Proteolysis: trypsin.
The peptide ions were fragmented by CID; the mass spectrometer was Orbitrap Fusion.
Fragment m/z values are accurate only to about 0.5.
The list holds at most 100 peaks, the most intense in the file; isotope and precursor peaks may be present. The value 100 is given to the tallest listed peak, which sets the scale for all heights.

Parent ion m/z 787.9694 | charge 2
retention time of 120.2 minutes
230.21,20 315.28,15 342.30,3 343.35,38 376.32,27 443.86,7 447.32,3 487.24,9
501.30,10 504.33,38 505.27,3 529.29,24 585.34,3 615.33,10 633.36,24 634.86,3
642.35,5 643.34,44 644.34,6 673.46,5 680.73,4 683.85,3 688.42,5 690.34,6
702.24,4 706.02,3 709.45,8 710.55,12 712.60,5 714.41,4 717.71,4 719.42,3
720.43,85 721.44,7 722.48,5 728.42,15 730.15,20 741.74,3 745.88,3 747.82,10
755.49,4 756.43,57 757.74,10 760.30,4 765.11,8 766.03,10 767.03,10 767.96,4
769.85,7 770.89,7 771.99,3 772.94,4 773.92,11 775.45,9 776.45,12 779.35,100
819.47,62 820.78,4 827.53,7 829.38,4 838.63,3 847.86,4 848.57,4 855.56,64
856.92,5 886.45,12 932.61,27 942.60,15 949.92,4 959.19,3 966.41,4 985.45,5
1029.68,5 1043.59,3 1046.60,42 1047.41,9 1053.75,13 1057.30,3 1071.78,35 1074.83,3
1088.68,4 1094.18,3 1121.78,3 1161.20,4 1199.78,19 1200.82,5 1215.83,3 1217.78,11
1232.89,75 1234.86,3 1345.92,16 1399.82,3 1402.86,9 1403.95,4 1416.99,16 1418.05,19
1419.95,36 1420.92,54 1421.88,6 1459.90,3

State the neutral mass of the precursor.
1573.924 Da, which is the difference m/z − 1.00728 multiplied by 2.

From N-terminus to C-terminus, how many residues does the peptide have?
Residue count: 9.

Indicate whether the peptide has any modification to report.
Yep: a TMT 6/10/11-plex tag on the N-terminus and a TMT 6/10/11-plex tag on K9.

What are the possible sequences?
(tmt)-LWNLVSEQK(tmt) (confidence 0.99)

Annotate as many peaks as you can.
376.32 y1, 504.33 y2, 633.36 y3, 720.43 y4, 819.47 y5, 932.61 y6, 1046.60 y7, 1232.89 y8, 343.35 b1, 529.29 b2, 643.34 b3, 756.43 b4, 855.56 b5, 942.60 b6, 1071.78 b7, 1199.78 b8, 487.24 y2-NH3, 1029.68 y7-NH3, 315.28 a1, 501.30 a2, 827.53 a5, 1043.59 a7, 615.33 a3 or y3-H2O, 779.35 prec-H2O++, 505.27 y2 M+1, 644.34 b3 M+1, 721.44 y4 M+1, 1047.41 y7 M+1, 1200.82 b8 M+1